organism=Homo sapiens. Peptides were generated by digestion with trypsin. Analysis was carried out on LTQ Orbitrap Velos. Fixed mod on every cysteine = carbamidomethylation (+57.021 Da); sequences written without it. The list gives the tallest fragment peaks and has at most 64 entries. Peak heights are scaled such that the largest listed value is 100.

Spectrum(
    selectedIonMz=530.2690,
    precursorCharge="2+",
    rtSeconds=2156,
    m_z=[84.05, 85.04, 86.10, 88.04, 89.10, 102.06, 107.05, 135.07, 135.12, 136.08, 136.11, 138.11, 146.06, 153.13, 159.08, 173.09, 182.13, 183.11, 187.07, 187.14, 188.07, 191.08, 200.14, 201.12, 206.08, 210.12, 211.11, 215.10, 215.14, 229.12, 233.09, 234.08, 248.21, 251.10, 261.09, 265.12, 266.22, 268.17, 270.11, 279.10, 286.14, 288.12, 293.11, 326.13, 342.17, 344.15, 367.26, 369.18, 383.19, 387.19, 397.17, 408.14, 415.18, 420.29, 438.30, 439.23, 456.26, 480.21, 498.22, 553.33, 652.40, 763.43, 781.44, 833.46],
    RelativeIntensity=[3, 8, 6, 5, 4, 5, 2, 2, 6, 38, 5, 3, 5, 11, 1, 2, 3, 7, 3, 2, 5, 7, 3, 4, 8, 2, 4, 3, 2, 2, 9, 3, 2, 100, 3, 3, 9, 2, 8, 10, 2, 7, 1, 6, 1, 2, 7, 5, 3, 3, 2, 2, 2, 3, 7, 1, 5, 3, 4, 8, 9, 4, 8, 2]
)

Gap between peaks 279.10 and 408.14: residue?
The gap amounts to 129.04; the matching residue is glutamate (E) at residue mass 129.04.

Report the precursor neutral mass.
1058.523 Da, where the mass equals 2 times (m/z − 1.00728).

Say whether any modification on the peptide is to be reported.
Yes. Modification entry: a heavy SILAC label on K9.

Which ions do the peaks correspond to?
y1 +K[Label:13C(6)]	153.13
y2 +L	266.22
y3 +T	367.26
y4 +A	438.30
y5 +D	553.33
y6 +V	652.40
y7 +E	781.44
b2 +DY	279.10
b3 +E	408.14
y1-H2O	135.12
y1-NH3	136.11
y2-H2O	248.21
y4-H2O	420.29
y5-H2O^2	268.17
y7-H2O	763.43
b2-H2O	261.09
a1	88.04
a2	251.10
internal-DA-CO	159.08
internal-AT	173.09
internal-DA	187.07
internal-TL-CO	187.14
internal-EV-CO	201.12
internal-EV-H2O	211.11
internal-VD	215.10
internal-TL	215.14
internal-EV	229.12
internal-YE-CO	265.12
internal-DAT-H2O	270.11
internal-VDA	286.14
internal-DAT	288.12
internal-YE	293.11
internal-EVD-H2O	326.13
internal-EVD	344.15
internal-VDAT	387.19
internal-EVDA	415.18
imm. E-H2O	84.05
imm. L/I	86.10
imm. E	102.06
imm. Y	136.08

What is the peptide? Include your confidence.
1) DYEVDATLK[Label:13C(6)]	0.99

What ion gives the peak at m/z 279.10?
What appears at m/z 279.10 is b2, namely the first 2 residues (DY), charge 1+.

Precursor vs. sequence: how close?
Error in ppm: +0.7 (calculated m/z 530.2686).

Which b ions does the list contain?
b2 and b3.

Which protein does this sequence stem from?
Collagen alpha-2(I) chain (COL1A2, P08123), residues 1132 to 1140.